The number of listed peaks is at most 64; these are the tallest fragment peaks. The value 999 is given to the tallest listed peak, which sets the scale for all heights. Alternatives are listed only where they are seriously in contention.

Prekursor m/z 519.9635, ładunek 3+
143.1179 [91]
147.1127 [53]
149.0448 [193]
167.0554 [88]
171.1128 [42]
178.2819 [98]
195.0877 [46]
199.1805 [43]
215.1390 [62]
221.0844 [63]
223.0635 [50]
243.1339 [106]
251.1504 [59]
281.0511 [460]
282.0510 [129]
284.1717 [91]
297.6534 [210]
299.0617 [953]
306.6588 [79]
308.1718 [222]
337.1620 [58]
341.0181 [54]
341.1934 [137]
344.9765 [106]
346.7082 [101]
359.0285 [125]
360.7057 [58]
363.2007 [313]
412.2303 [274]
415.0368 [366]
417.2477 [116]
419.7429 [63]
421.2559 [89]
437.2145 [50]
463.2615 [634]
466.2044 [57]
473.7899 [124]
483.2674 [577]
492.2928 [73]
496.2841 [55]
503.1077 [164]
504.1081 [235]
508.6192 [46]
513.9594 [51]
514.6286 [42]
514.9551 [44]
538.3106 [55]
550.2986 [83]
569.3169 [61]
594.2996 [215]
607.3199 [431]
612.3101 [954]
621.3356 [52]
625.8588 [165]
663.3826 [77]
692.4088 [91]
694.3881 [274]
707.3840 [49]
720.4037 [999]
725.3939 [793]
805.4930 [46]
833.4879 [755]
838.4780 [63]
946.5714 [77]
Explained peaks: 147.11 y1 +K, 284.17 y2 +H, 341.19 y3 +G, 412.23 y4 +A, 483.27 y5 +A, 612.31 y6 +E, 306.66 y6^2+, 725.39 y7 +L, 363.20 y7^2+, 838.48 y8 +L, 419.74 y8^2+, 569.32 y11^2+ +ADL, 625.86 y12^2+ +L, 694.39 y13^2+ +H, 463.26 y13^3+, 496.28 y14^3+ +V, 171.11 b2 +AV, 308.17 b3 +H, 421.26 b4 +L, 492.29 b5 +A, 607.32 b6 +D, 720.40 b7 +L, 360.71 b7^2+, 833.49 b8 +L, 417.25 b8^2+, 946.57 b9 +L, 473.79 b9^2+, 538.31 b10^2+ +E, 594.30 y6-18, 297.65 y6-18^2+, 707.38 y7-18, 143.12 a2, 692.41 a7, 805.49 a8, 513.96 parent-18^3+, 195.09 int. GH, 215.14 int. LE-28, 243.13 int. LE, 251.15 int. HL, 337.16 int. AAGH, 437.21 int. HLAD
Sequence: AVHLADLLLEAAGHK
Estimated confidence: very high
Could also be: n/a
Modified residues: none | Formula: C70H116N20O20 | Theoretical neutral mass: 1556.8675 Da | Precursor error: +0.8 ppm | Share of listed intensity explained: 71% | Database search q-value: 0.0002 | Organism: Bacillus subtilis | Order not shown by the fragments: none

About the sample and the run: Organism of origin: Bacillus subtilis subsp. subtilis str. 168. In-cell crosslinking mass spectrometry with the cleavable crosslinker DSSO was used to map protein-protein interactions in Bacillus subtilis. For this dataset the soluble proteome of crosslinked cells was separated by protein size exclusion chromatography into pools, each digested, with crosslinked peptides enriched and fractionated by cation exchange and peptide size exclusion chromatography before LC-MS; results were used to validate AlphaFold-Multimer models. Cells crosslinked in suspension with DSSO, lysed; soluble proteome fractionated by protein SEC into pools; tryptic digestion; crosslinked peptides enriched by SCX and separated by peptide SEC; Orbitrap Fusion Lumos or Q Exactive HF LC-MS/MS. Recorded for this sample: strain: 168; material: cells, soluble proteome; treatment: in-cell crosslinking with DSSO; extract: crosslinked peptides enriched by cation exchange and size exclusion chromatography. Proteolysis: trypsin. Spectrometer: Orbitrap Fusion Lumos.